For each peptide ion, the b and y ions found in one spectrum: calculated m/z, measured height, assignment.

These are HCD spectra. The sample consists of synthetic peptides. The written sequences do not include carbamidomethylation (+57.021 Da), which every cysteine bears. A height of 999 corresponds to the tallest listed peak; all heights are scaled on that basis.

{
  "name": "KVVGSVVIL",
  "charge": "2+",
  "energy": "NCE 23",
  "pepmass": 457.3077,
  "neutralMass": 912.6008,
  "mzs": [132.102, 228.171, 245.186, 285.684, 327.239, 335.218, 344.254, 384.261, 391.760, 443.323, 471.293, 570.361, 587.376, 669.429, 686.445, 782.513],
  "intensities": [270, 6, 270, 3, 20, 96, 10, 3, 50, 2, 13, 163, 3, 999, 7, 460],
  "annotation": ["y1", "b2", "y2", "b6++", "b3", "b7++", "y3", "b4", "b8++", "y4", "b5", "b6", "y6", "b7", "y7", "b8"]
}

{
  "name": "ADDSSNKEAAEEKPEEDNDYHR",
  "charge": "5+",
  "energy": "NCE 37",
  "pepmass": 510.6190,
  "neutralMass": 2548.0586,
  "mzs": [156.593, 175.119, 187.071, 238.124, 295.638, 302.098, 312.178, 352.659, 392.164, 410.173, 475.241, 539.215, 587.742, 590.268, 651.789, 688.302, 704.311, 716.310, 780.832, 816.350, 819.338, 847.343, 851.869, 916.390, 948.381, 1077.423, 1174.476],
  "intensities": [145, 709, 671, 386, 112, 130, 802, 74, 179, 82, 999, 67, 816, 450, 193, 76, 477, 136, 87, 141, 256, 131, 57, 92, 394, 310, 899],
  "annotation": ["y2++", "y1", "b2", "y3++", "y4++", "b3", "y2", "y5++", "y9+++", "y6++", "y3", "y8++", "y9++", "y4", "y10++", "b13++", "y5", "y11++", "y12++", "y13++", "y6", "b8", "y14++", "y15++", "y7", "y8", "y9"]
}

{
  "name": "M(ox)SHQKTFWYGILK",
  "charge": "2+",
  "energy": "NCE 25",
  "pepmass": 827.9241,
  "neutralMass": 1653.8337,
  "mzs": [260.197, 372.134, 430.302, 500.192, 593.366, 641.787, 698.329, 710.890, 754.406, 754.871, 1027.561, 1155.656, 1283.715],
  "intensities": [579, 222, 296, 258, 240, 255, 505, 999, 201, 797, 470, 251, 569],
  "annotation": ["y2", "b3", "y4", "b4", "y5", "b10++", "b11++", "y11++", "y12++", "b12++", "y8", "y9", "y10"]
}

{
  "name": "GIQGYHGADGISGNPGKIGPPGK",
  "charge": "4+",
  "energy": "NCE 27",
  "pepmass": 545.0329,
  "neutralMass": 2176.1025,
  "mzs": [147.113, 171.113, 204.134, 284.176, 299.171, 301.187, 356.193, 370.208, 398.240, 407.903, 425.761, 450.204, 455.261, 482.782, 511.293, 553.625, 554.809, 568.345, 607.980, 611.351, 626.987, 639.862, 658.666, 669.673, 696.440, 697.375, 732.894, 753.462, 761.405, 829.934, 850.515, 899.401, 956.422, 1021.579, 1108.611],
  "intensities": [25, 289, 12, 13, 88, 37, 14, 13, 69, 9, 292, 11, 94, 57, 79, 100, 468, 101, 61, 18, 873, 78, 59, 999, 16, 41, 29, 32, 123, 44, 192, 34, 53, 16, 23],
  "annotation": ["y1", "b2", "y2", "y9+++", "b3", "y3", "b4", "y12+++", "y4", "y13+++", "y9++", "b9++", "y5", "y10++", "y11++", "y18+++", "y12++", "y6", "y19+++", "y13++", "y20+++", "y14++", "b21+++", "y21+++", "y7", "y15++", "y16++", "y8", "y17++", "y18++", "y9", "b9", "b10", "y11", "y12"]
}

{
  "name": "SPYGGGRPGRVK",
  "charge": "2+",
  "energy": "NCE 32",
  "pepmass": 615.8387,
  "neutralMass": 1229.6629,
  "mzs": [147.113, 185.092, 405.177, 442.265, 493.252, 542.786, 556.357, 572.323, 675.321, 883.522],
  "intensities": [387, 795, 268, 330, 999, 470, 956, 728, 527, 326],
  "annotation": ["y1", "b2", "b4", "y9++", "b10++", "b11++", "y5", "y11++", "b7", "y9"]
}

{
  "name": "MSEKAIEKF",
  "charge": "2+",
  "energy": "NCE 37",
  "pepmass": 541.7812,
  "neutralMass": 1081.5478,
  "mzs": [166.086, 219.080, 294.181, 423.224, 536.308, 547.254, 607.345, 660.339, 735.440, 864.483, 951.515],
  "intensities": [999, 100, 395, 154, 97, 282, 183, 152, 173, 126, 257],
  "annotation": ["y1", "b2", "y2", "y3", "y4", "b5", "y5", "b6", "y6", "y7", "y8"]
}

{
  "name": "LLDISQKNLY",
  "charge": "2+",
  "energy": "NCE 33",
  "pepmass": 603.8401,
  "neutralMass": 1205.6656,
  "mzs": [182.081, 227.175, 295.165, 333.184, 342.202, 399.740, 409.208, 433.243, 455.286, 456.761, 513.303, 537.303, 542.318, 547.298, 665.362, 670.377, 752.394, 798.472, 865.478, 912.515, 980.505, 1025.599, 1093.589],
  "intensities": [370, 577, 92, 30, 999, 7, 17, 5, 46, 46, 20, 317, 32, 7, 82, 38, 315, 75, 99, 311, 279, 69, 39],
  "annotation": ["y1", "b2", "y2", "y5++", "b3", "b7++", "y3", "y7++", "b4", "b8++", "b9++", "y4", "b5", "y9++", "y5", "b6", "y6", "b7", "y7", "b8", "y8", "b9", "y9"]
}

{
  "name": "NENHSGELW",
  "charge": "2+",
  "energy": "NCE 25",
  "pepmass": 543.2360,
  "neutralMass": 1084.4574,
  "mzs": [205.097, 244.093, 318.181, 384.649, 441.191, 486.215, 495.195, 582.227, 591.277, 639.248, 728.336, 768.291, 842.379, 881.375, 971.422],
  "intensities": [870, 36, 190, 38, 35, 6, 51, 42, 8, 33, 10, 576, 62, 999, 13],
  "annotation": ["y1", "b2", "y2", "b7++", "b8++", "y8++", "b4", "b5", "y5", "b6", "y6", "b7", "y7", "b8", "y8"]
}

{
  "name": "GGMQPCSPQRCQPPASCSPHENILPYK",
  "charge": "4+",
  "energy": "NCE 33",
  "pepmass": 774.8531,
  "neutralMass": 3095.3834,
  "mzs": [147.113, 246.091, 310.176, 374.149, 407.229, 507.274, 520.313, 555.801, 570.615, 599.317, 722.848, 747.440, 758.367, 761.365, 793.716, 806.893, 822.727, 855.419, 908.421, 1013.541, 1110.594, 1190.070, 1357.657, 1444.689, 1612.779, 1709.832],
  "intensities": [315, 297, 216, 94, 999, 65, 106, 78, 29, 45, 45, 37, 79, 39, 70, 48, 37, 292, 158, 64, 164, 51, 41, 88, 46, 45],
  "annotation": ["y1", "b3", "y2", "b4", "y3", "y8++", "y4", "y9++", "y15+++", "y10++", "y12++", "y6", "y13++", "y19+++", "y20+++", "y14++", "y21+++", "y15++", "y23+++", "y8", "y9", "y20++", "y11", "y12", "y14", "y15"]
}

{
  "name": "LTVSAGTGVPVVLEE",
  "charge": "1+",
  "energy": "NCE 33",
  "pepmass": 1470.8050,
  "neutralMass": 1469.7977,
  "mzs": [215.139, 277.103, 314.207, 390.187, 401.239, 472.277, 489.255, 529.298, 630.346, 685.377, 687.367, 784.445, 786.436, 883.488, 982.557],
  "intensities": [147, 193, 70, 138, 77, 80, 160, 72, 41, 999, 208, 28, 112, 28, 35],
  "annotation": ["b2", "y2", "b3", "y3", "b4", "b5", "y4", "b6", "b7", "y6", "b8", "y7", "b9", "b10", "b11"]
}

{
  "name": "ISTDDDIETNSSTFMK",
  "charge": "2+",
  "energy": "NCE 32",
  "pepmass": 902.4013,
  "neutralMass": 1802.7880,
  "mzs": [147.113, 201.123, 278.153, 417.198, 425.222, 526.269, 532.225, 613.301, 647.252, 700.333, 814.376, 889.379, 915.424, 1044.467, 1157.551, 1272.578, 1387.605, 1502.631, 1603.679, 1690.711],
  "intensities": [199, 393, 250, 52, 267, 212, 158, 198, 202, 276, 311, 23, 715, 999, 324, 211, 194, 139, 101, 95],
  "annotation": ["y1", "b2", "y2", "b4", "y3", "y4", "b5", "y5", "b6", "y6", "y7", "b8", "y8", "y9", "y10", "y11", "y12", "y13", "y14", "y15"]
}

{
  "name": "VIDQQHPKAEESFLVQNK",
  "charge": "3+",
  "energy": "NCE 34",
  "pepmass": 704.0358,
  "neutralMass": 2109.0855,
  "mzs": [147.113, 195.111, 213.160, 261.156, 389.214, 488.283, 584.304, 601.367, 646.846, 681.836, 721.363, 755.370, 835.467, 949.474, 1006.016, 1164.589, 1389.737, 1509.733],
  "intensities": [652, 204, 516, 902, 483, 485, 230, 402, 379, 204, 194, 284, 250, 999, 463, 325, 576, 282],
  "annotation": ["y1", "y3++", "b2", "y2", "y3", "y4", "b5", "y5", "y11++", "b12++", "b6", "b13++", "y7", "y16++", "y17++", "y10", "y12", "b13"]
}

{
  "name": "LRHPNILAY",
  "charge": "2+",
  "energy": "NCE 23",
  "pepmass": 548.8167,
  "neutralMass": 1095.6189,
  "mzs": [182.081, 253.118, 270.192, 309.677, 366.219, 407.251, 422.761, 458.280, 479.286, 504.304, 593.329, 618.347, 690.382, 731.431, 827.441, 844.515, 915.552],
  "intensities": [102, 170, 39, 77, 351, 86, 581, 999, 8, 6, 2, 47, 44, 141, 25, 152, 63],
  "annotation": ["y1", "y2", "b2", "b5++", "b6++", "b3", "b7++", "b8++", "y4", "b4", "y5", "b5", "y6", "b6", "y7", "b7", "b8"]
}